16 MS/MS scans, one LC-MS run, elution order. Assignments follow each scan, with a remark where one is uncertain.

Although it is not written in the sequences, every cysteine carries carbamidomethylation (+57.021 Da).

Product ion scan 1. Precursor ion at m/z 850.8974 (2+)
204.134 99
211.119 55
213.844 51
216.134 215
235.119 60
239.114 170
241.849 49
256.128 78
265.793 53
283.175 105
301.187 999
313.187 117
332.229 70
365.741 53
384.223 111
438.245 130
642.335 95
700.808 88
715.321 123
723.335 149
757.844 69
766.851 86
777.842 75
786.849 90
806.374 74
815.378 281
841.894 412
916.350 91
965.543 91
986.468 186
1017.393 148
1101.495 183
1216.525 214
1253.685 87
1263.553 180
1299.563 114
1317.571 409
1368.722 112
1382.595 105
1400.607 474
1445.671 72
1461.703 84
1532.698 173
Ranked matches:
1) APSKTDDSQEGFHPGK	confident
Annotated peaks:
y2 204.134
int SK 216.134
int HP 235.119
b3 256.128
y3-H2O 283.175
y3 301.187
int PSK 313.187
b4 384.223
y4 438.245
y6 642.335
b13++ 700.808
b7 715.321
y13++ 723.335
y14-H2O++ 757.844
y14++ 766.851
b15++ 777.842
y15-H2O++ 806.374
y15++ 815.378
precursor-H2O++ 841.894
y9 986.468
y10 1101.495
y11 1216.525
b12 1263.553
y12-H2O 1299.563
y12 1317.571
b13-H2O 1382.595
b13 1400.607
y13 1445.671
y14 1532.698

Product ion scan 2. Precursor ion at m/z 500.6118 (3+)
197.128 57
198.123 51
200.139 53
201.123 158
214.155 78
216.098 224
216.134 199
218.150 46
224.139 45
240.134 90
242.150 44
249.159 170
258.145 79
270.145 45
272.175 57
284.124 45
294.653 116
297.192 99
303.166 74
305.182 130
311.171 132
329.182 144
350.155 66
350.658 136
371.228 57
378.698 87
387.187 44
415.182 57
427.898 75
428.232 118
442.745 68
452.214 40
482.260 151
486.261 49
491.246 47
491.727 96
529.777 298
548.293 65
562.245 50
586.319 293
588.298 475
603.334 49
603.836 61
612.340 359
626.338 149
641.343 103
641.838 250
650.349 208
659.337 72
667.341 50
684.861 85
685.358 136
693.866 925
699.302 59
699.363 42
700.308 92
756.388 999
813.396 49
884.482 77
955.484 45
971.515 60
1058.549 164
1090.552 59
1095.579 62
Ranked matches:
1) LSQLSSKPAPADSAK	fairly confident
Annotated peaks:
int SK-H2O 198.123
y2-H2O 200.139
b2 201.123
int QL-CO 214.155
int SQ 216.098
int SK 216.134
y2 218.150
int APA 240.134
int QL 242.150
int PAD 284.124
y6++ 294.653
int KPA 297.192
int SSK 303.166
y3 305.182
b3-H2O 311.171
b3 329.182
y8++ 378.698
y9++ 442.745
int PAPAD 452.214
y10++ 486.261
y5 491.246
y11++ 529.777
y12++ 586.319
y6 588.298
y13-H2O++ 641.343
b13++ 641.838
y13++ 650.349
y7 659.337
y14-H2O++ 684.861
y14-NH3++ 685.358
y14++ 693.866
y8 756.388
y9 884.482
y10 971.515
y11 1058.549

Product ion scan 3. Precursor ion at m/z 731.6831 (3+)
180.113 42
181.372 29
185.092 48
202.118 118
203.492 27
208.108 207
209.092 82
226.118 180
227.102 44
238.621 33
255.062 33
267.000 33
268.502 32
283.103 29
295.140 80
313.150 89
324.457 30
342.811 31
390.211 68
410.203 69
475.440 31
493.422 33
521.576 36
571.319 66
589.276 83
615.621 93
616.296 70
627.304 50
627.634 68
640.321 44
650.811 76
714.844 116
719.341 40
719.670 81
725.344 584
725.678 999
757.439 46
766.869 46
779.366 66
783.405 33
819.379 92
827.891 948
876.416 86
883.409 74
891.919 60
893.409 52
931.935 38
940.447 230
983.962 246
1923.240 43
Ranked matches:
1) QPSPQPEQHMRPYPETNR isolated at M+1	confident
Annotated peaks:
int PS 185.092
b2-H2O 208.108
b2-NH3 209.092
b2 226.118
int PE 227.102
b3-H2O 295.140
b3 313.150
y3 390.211
b4 410.203
y15+++ 627.304
y15+++ M+1 627.634
y10++ 650.811
y11++ 714.844
precursor-H2O+++ 725.344
precursor-NH3+++ 725.678
y6 779.366
y13-NH3++ 819.379
y13++ 827.891
y7 876.416
y14-NH3++ 883.409
y14++ 891.919
b15-NH3++ 893.409
y15-NH3++ 931.935
y15++ 940.447
y16++ 983.962

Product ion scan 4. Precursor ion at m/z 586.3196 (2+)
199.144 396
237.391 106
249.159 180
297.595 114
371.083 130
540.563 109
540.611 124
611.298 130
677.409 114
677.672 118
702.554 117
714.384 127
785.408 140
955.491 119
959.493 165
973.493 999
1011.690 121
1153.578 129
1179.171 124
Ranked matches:
1) VVTSAQPLDNK	fairly confident
Annotated peaks:
b2 199.144
y6 714.384
y7 785.408
y9-H2O 955.491
y9 973.493

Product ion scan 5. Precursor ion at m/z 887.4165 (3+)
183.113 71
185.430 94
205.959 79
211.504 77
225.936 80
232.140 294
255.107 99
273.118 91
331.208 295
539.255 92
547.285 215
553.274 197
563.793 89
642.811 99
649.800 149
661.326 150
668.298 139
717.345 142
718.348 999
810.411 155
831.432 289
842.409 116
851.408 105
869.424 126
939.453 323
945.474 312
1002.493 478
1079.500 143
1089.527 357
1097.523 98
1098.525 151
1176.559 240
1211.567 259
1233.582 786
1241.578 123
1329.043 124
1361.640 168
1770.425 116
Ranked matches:
1) GTLGSHGTVESANSQGSSGNLGNSEVGR isolated at M+1	confident
Annotated peaks:
y2 232.140
int SAN-H2O 255.107
int SAN 273.118
y3 331.208
y5 547.285
b6 553.274
b14++ 649.800
y6 661.326
y7 718.348
b9 810.411
y8 831.432
b10 939.453
y9 945.474
y10 1002.493
y11 1089.527
b12 1097.523
b12 M+1 1098.525
y12 1176.559
b13 1211.567
y13 1233.582
y14 1361.640

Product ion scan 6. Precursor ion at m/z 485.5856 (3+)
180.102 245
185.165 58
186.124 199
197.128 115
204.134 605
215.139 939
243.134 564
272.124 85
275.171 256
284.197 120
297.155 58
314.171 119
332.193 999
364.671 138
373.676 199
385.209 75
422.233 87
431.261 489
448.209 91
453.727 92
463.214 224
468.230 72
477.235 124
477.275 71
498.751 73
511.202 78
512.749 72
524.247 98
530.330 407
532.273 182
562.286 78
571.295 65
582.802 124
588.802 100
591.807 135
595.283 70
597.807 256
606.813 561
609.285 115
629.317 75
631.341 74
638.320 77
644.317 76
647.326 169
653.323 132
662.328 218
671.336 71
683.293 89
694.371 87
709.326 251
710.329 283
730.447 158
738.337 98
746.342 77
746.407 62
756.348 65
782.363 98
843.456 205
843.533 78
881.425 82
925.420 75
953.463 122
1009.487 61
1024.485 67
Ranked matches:
1) LEAAVSKSDVVGAGK with an aluminium ion in place of three protons (+23.958 Da) (unlocalised)	fairly confident
Annotated peaks:
y2-H2O 186.124
y2 204.134
a2 215.139
b2 243.134
int EAA 272.124
y3 275.171
b3 314.171
y4 332.193
b4 385.209
y5 431.261
b9++ 463.214
y10-H2O++ 477.235
b10++ 512.749
y6 530.330
b11++ 562.286
y12++ 571.295
y13-H2O++ 597.807
y13++ 606.813
y14-H2O++ 662.328
y14++ 671.336
y8-H2O 738.337
y8 756.348
b9 925.420
y10-H2O 953.463
b10 1024.485

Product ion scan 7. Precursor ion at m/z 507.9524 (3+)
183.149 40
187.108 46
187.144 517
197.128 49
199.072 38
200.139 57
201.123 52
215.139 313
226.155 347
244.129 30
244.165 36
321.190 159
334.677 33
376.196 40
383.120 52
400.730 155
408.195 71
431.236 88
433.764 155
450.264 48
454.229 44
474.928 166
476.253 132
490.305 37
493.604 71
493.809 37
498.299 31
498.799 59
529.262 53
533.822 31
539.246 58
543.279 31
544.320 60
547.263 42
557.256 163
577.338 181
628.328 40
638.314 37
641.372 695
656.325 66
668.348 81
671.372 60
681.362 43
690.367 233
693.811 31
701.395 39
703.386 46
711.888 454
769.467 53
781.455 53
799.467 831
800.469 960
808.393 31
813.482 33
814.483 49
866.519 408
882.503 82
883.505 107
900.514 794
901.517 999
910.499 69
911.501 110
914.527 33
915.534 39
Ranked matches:
1) VAT(-h2o)DSSLPKPIQQR	tentative
2) VATD(-h2o)SSLPKPIQQR	doubtful
Annotated peaks for the first candidate:
a3 226.155
y5++ 321.190
y3 431.236
y7++ 433.764
y13+++ 474.928
y8++ 490.305
y9++ 533.822
y4 544.320
y10++ 577.338
a7 628.328
b7-H2O 638.314
y5 641.372
b7 656.325
y13++ 711.888
y6 769.467
y7 866.519

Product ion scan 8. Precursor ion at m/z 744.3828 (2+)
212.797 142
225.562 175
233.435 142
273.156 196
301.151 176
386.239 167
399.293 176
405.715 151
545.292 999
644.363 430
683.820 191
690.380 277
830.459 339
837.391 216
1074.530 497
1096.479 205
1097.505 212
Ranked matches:
1) ISGGVDESVVPDVSK	fairly confident
Annotated peaks:
int SGGV 301.151
y5 545.292
y6 644.363
y8 830.459
y10 1074.530

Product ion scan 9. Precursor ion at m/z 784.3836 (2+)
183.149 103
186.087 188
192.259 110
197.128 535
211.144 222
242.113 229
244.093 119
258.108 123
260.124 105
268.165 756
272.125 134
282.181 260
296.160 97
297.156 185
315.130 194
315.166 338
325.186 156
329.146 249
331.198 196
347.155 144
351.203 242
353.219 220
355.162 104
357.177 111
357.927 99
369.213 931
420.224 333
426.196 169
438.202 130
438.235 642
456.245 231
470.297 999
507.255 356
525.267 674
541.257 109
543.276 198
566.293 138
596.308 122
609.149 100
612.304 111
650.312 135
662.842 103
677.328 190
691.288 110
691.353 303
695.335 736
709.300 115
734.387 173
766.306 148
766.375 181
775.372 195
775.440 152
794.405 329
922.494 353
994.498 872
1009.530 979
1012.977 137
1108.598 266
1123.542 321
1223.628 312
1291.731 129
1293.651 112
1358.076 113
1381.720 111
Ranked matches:
1) GEGTDVSKVEEYVR	confident
Annotated peaks:
b3 244.093
y3-NH3 420.224
y4 566.293
y11++ 662.842
y5-H2O 677.328
y12++ 691.353
y5 695.335
precursor-H2O++ 775.372
y6 794.405
y7 922.494
y8 1009.530
y9 1108.598
y10 1223.628

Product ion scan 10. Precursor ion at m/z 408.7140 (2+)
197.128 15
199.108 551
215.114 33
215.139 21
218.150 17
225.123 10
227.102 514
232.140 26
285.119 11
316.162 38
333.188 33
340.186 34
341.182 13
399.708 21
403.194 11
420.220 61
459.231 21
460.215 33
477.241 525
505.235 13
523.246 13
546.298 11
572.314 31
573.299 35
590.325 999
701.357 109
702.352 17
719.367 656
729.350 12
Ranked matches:
1) PELGSTGR	confident
Annotated peaks:
a2 199.108
y2-NH3 215.114
b2 227.102
y2 232.140
y3-NH3 316.162
y3 333.188
b3 340.186
precursor-H2O++ 399.708
y4-NH3 403.194
y4 420.220
y5-H2O 459.231
y5-NH3 460.215
y5 477.241
y6-H2O 572.314
y6-NH3 573.299
y6 590.325
y7-H2O 701.357
y7 719.367

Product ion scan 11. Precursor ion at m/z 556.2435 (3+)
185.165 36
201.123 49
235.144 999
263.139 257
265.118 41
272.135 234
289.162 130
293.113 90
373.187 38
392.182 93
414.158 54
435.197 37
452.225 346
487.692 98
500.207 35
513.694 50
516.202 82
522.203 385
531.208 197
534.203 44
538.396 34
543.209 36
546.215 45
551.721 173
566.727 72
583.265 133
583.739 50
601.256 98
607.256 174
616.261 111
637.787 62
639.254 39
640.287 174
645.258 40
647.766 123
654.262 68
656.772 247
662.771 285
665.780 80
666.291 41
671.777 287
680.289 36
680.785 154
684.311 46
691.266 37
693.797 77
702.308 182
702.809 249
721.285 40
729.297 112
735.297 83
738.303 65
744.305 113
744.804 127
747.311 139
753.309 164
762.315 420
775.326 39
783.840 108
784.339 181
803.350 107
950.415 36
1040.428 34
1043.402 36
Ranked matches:
1) VYEVASFYTMYNR, carrying an aluminium ion in place of three protons (+23.958 Da) at an undetermined site	fairly confident
Annotated peaks:
a2 235.144
b2 263.139
y2-NH3 272.135
y2 289.162
y3-NH3 435.197
y3 452.225
y4 583.265
y5 684.311
y12-H2O++ 775.326

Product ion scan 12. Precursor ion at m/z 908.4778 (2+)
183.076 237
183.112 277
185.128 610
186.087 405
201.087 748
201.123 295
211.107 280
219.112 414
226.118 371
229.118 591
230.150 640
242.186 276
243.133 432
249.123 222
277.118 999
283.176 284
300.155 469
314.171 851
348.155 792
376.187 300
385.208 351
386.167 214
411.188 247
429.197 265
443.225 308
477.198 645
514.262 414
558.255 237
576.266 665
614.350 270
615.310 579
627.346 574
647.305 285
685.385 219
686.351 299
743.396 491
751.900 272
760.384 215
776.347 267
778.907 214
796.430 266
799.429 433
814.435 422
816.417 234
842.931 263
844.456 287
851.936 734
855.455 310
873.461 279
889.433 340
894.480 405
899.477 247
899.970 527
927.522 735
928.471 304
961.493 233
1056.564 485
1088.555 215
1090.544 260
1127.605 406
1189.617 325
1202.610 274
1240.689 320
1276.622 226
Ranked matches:
1) AIEAFEVEAIKNAEAT(-h2o)K	fairly confident
Annotated peaks:
b2 185.128
y2 230.150
y3-H2O 283.176
int VEA 300.155
b3 314.171
int EAF 348.155
int FEV 376.187
b4 385.208
int NAEA 386.167
int EVEA 429.197
int KNAE 443.225
int EAFE 477.198
b5-H2O 514.262
y6 615.310
y7 743.396
y14++ 751.900
b7 760.384
y15++ 816.417
b8 889.433
precursor-H2O++ 899.477
precursor-NH3++ 899.970
y9 927.522
y10 1056.564

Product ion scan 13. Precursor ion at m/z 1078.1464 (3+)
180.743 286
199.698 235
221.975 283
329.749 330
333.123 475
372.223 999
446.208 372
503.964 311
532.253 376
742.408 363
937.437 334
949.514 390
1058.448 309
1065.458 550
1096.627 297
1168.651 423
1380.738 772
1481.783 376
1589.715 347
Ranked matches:
1) SMNIIAETGWPSQGGTGCGNEFEIYCPQK isolated at M+1	tentative
Annotated peaks:
b3 333.123
y3 372.223
b4 446.208
y4 532.253
y7 937.437

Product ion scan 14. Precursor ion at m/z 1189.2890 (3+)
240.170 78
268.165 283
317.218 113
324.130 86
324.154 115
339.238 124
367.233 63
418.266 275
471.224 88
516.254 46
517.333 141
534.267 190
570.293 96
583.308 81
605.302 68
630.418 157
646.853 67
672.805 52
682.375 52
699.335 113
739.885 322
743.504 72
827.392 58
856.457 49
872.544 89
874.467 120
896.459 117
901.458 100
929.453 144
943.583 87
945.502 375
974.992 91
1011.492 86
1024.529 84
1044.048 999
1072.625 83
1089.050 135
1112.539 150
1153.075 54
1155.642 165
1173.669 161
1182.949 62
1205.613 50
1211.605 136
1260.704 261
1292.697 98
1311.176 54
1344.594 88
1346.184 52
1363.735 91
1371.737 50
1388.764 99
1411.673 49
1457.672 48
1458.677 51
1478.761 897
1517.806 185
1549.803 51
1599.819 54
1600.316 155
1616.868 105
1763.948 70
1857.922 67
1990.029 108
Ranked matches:
1) GPIVTDKYAPIHADPPEFVEQSTEAEILVTGIK isolated at M+1	confident
Annotated peaks:
a3 240.170
b3 268.165
y3 317.218
int HAD 324.130
int PPE 324.154
a4 339.238
b4 367.233
y4 418.266
int PPEF 471.224
y5 517.333
int PIHAD 534.267
int PPEFV 570.293
b6 583.308
y6 630.418
b12++ 646.853
b13++ 682.375
int PPEFVE 699.335
b14++ 739.885
y7 743.504
b8-H2O 856.457
y8 872.544
b8 874.467
b17++ 901.458
y9 943.583
b9 945.502
b18++ 974.992
b19++ 1024.529
y19++ 1044.048
y10 1072.625
b20++ 1089.050
b21++ 1153.075
b11 1155.642
y11 1173.669
precursor-H2O+++ 1182.949
y22++ 1205.613
y12 1260.704
b12 1292.697
y25++ 1346.184
b13 1363.735
y13-NH3 1371.737
y13 1388.764
b26++ 1411.673
b14 1478.761
y14 1517.806
y29++ 1599.819
y29++ M+1 1600.316
y15 1616.868
y16 1763.948
y18 1990.029

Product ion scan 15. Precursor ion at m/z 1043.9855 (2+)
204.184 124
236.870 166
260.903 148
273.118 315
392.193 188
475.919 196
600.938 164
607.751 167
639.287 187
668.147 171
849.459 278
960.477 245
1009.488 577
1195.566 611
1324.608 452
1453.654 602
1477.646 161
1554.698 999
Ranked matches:
1) ASNFLTEEWCGYNVLQR	fairly confident
Annotated peaks:
b3 273.118
y7 849.459
y8 1009.488
y9 1195.566
y10 1324.608
y11 1453.654
y12 1554.698

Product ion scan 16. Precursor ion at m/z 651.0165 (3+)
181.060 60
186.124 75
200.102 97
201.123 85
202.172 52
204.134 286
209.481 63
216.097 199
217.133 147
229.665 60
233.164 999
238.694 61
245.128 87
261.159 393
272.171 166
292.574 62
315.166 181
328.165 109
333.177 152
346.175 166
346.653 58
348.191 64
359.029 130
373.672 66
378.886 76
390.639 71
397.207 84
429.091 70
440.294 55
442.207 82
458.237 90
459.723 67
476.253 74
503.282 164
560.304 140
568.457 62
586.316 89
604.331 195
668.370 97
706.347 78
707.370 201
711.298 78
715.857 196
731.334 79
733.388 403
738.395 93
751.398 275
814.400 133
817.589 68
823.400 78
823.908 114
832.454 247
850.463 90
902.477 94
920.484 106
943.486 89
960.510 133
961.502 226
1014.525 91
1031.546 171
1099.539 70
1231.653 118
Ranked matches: no confident match

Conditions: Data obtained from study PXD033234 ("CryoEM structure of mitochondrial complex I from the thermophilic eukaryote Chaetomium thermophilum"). Organism of origin: Thermochaetoides thermophila. Sample conditions: material: purified mitochondrial complex I. Proteolytic enzyme: trypsin. Precursors were fragmented using HCD; instrument: Orbitrap Fusion Lumos.